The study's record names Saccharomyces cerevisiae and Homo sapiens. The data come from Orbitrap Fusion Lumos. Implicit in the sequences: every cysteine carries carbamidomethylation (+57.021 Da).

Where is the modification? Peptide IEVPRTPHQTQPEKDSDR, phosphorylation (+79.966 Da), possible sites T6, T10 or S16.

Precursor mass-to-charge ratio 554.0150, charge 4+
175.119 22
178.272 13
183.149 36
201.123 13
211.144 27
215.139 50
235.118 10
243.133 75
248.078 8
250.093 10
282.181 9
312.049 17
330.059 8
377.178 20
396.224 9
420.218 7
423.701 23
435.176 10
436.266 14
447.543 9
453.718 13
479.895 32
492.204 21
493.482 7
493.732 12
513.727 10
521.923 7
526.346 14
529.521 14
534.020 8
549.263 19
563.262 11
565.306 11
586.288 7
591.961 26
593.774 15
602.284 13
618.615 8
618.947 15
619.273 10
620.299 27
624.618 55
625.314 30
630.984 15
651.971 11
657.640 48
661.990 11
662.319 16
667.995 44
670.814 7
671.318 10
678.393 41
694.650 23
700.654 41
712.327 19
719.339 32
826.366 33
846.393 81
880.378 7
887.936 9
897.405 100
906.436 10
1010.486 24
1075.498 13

Placement on T6 fits y12+++ at 479.895, y12++ at 719.339 and b8 at 1010.486; placement on T10 does not. On the basis of y12+++ at 479.895, y12++ at 719.339 and y7 at 846.393, the site that fits is T6, not S16. The site is T6, and the peptide is written IEVPRT[+79.9663]PHQTQPEKDSDR.

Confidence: confident
Labelled peaks:
* 175.119 = y1
* 377.178 = y3
* 492.204 = y4
* 620.299 = y5
* 846.393 = y7
* 423.701 = y7++
* 1075.498 = y9
* 602.284 = y10++
* 670.814 = y11++
* 447.543 = y11+++
* 719.339 = y12++
* 479.895 = y12+++
* 624.618 = y15+++
* 657.640 = y16+++
* 493.482 = y16++++
* 700.654 = y17+++
* 243.133 = b2
* 1010.486 = b8
* 593.774 = y10-NH3++
* 678.393 = b6-H3PO4
* 215.139 = a2
* 529.521 = precursor-H3PO4++++
* 235.118 = int. PH
* 435.176 = int. PRT[+79.9663]
* 493.732 = y16++++ isotope
* 671.318 = y11++ isotope